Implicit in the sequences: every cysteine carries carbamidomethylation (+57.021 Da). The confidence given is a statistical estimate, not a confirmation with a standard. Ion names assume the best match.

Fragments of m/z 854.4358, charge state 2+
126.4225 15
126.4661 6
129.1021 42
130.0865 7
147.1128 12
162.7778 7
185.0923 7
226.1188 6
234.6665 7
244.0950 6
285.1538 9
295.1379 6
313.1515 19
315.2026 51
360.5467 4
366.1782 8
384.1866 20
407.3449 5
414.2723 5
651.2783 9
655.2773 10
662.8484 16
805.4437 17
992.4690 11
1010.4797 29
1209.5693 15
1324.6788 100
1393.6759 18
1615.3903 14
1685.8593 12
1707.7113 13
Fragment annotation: y1-18 129.1021 | y1-17 130.0865 | y1 147.1128 | b2 185.0923 | internal-PGA 226.1188 | internal-DQ 244.0950 | a4 285.1538 | b4-18 295.1379 | b4 313.1515 | y3 315.2026 | b5-18 366.1782 | b5 384.1866 | y4 414.2723 | y13^2+ 662.8484 | y13 1324.6788 | b15 1393.6759
Best candidate: SPGAAPANGEADQKVPAK
Estimated confidence: probable
Theoretical neutral mass: 1706.8588 Da | Error: -1.0 ppm | Explained intensity: 65% | Backbone bonds with an ion: 6 of 17 | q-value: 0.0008 | From protein: RRM domain-containing protein (SMACR_01892, A0A8S8ZT56) | Position in protein: 432-449 | Taxon: Sordaria macrospora | Order not fixed by the main ion series: S1-P2, G3-A4, P6-K14, P16-A17

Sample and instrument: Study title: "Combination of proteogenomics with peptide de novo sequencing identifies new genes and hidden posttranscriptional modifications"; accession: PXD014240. The sample derives from Sordaria macrospora. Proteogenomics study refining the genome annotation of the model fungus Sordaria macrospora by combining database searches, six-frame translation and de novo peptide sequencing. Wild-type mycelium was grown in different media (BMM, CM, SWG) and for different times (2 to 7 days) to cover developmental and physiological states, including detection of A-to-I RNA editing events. The sample: strain: R19027 (wild type); genotype: wild type; genome: PRJNA391581; material: mycelium; time: 7 days; medium: BMM liquid medium; method: trypsin digestion, pH 8. The protease used was trypsin.